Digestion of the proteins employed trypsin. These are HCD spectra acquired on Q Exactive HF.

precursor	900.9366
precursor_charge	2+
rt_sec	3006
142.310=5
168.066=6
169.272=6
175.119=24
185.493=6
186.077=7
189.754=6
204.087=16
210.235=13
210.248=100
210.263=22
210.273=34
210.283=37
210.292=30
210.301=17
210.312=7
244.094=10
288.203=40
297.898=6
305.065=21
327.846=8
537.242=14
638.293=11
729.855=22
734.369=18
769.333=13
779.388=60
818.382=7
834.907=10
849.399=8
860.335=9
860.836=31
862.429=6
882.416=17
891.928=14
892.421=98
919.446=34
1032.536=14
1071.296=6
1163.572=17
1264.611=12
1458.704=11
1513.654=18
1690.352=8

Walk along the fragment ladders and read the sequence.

A precursor at m/z 900.9366 with charge 2+ means a neutral mass of 1799.859 Da.

y ladder from the C-terminus, baseline water + proton = 19.018:
y1 175.119: +156.101 = R
y2 288.203: +113.084 = L/I
y ion 734.369: +446.166 = a gap, left open
y ion 862.429: +128.060 = Q
y ion 919.446: +57.017 = G
y ion 1032.536: +113.090 = L/I
y ion 1163.572: +131.036 = M
y ion 1264.611: +101.039 = T
y ion 1458.704: +194.093 = H(+57.02)
End of the y ladder to MH+: 342.16 = tentatively R + W, order unknown

b series, read from the N-terminus, beginning at a proton (1.007):
b2 244.094: +243.087 = tentatively D + Q, or E + N, or G + W, order unknown
b4 537.242: +293.148 = tentatively H + R, order unknown
b5 638.293: +101.051 = T
b6 769.333: +131.040 = M
b7 882.416: +113.083 = L/I
b ion 1513.654: +631.238 = a gap, left open
From: last b ion; to: whole peptide (MH+ - H2O); difference: 269.20 = tentatively L/I + R, order unknown

Between the cleavages of b 244.094 and y 1458.704, by the precursor mass: 99.08 = V

Partial sequence: <gap 243.087>VH(cam)TMLGQ<gap 446.166>LR. L is written for L/I.

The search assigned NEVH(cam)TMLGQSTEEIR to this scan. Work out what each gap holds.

243.087 = NE (calculated 243.086)
446.166 = STEE (calculated 446.165)
Peptide mass: 1799.847 Da (calculated).

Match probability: 90%
Marked peaks:
| m/z | ion |
|---|---|
| 175.119 | y1 |
| 244.094 | b2 |
| 288.203 | y2 |
| 537.242 | b4 |
| 638.293 | b5 |
| 729.855 | y12++ |
| 734.369 | y6 |
| 769.333 | b6 |
| 779.388 | y13++ |
| 834.907 | y14-H2O++ |
| 862.429 | y7 |
| 882.416 | b7 |
| 891.928 | p-H2O++ |
| 892.421 | p-NH3++ |
| 919.446 | y8 |
| 1032.536 | y9 |
| 1163.572 | y10 |
| 1264.611 | y11 |
| 1458.704 | y12 |
| 1513.654 | b13 |